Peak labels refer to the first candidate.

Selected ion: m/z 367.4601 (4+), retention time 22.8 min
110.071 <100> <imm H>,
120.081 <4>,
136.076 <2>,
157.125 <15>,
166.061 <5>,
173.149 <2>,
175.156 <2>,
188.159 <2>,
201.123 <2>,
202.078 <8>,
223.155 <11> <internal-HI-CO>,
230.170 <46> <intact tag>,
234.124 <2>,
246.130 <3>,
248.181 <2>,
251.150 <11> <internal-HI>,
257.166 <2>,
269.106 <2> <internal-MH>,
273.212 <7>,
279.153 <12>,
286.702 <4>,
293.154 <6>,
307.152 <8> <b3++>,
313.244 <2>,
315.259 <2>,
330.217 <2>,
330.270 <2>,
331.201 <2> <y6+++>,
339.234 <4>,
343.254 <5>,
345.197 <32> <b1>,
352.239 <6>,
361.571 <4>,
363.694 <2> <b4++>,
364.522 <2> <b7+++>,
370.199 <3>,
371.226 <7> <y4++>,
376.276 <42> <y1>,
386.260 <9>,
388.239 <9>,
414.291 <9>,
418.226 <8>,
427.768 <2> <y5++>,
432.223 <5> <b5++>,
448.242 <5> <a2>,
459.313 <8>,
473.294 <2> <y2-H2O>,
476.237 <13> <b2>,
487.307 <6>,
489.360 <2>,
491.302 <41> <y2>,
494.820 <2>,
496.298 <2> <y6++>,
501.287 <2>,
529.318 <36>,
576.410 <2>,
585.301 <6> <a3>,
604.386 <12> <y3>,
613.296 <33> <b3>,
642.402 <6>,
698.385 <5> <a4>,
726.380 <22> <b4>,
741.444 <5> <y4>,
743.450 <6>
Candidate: [TMT6plex]-DMHIHLDK[TMT6plex] (very high)
Modified residues: a TMT 6/10/11-plex tag on the N-terminus and a TMT 6/10/11-plex tag on K8
Molecular formula: C59[13C]8H109N15[15N]2O17S
Monoisotopic mass: 1465.8117 Da
Mass error: -0.3 ppm
Matched intensity: 66%
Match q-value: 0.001
Precursor neutral mass: 1465.811 Da
Order not shown by the fragments: none

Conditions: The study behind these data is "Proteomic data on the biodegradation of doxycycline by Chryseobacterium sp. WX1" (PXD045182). This one is from Chryseobacterium sp. P567. Sample conditions: strain: WX1; material: cells; time: 24 h; medium: doxycycline degradation medium. The proteins underwent trypsin digestion. Data were collected with HCD fragmentation on Orbitrap Exploris 480.